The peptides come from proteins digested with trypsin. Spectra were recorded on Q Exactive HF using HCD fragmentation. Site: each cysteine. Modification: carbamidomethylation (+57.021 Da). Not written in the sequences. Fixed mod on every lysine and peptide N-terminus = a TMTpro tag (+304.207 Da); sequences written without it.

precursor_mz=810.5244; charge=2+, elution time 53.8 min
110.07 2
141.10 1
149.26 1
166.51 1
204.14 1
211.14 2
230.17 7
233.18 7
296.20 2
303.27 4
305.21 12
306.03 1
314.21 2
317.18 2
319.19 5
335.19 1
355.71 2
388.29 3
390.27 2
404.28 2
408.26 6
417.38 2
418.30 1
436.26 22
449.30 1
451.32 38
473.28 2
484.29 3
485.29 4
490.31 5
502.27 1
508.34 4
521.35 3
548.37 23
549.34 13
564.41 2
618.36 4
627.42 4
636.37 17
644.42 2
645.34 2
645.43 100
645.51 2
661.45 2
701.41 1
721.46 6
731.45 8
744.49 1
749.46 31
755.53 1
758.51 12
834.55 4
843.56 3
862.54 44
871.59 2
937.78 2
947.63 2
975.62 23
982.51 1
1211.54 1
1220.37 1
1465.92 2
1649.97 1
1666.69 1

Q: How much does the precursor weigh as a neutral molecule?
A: (m/z − 1.00728) × 2 = 1619.034 Da.

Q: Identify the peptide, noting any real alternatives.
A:
#1 MISLIIPPK - confident, 99%

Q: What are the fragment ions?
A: 645.43 [y3], 862.54 [b5], 451.32 [y1], 749.46 [b4], 975.62 [b6], 548.37 [y2], 436.26 [b1], 636.37 [b3], 549.34 [b2], 758.51 [y4], 305.21 [intact tag], 731.45 [b4-H2O], 408.26 [a1], 721.46 [a4], 834.55 [a5], 618.36 [b3-H2O], 627.42 [y3-H2O], 521.35 [a2], 947.63 [a6], 314.21 [ISL internal], 296.20 [ISL-H2O internal], 871.59 [y5], 211.14 [IP internal]

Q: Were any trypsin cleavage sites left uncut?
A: Count: 0.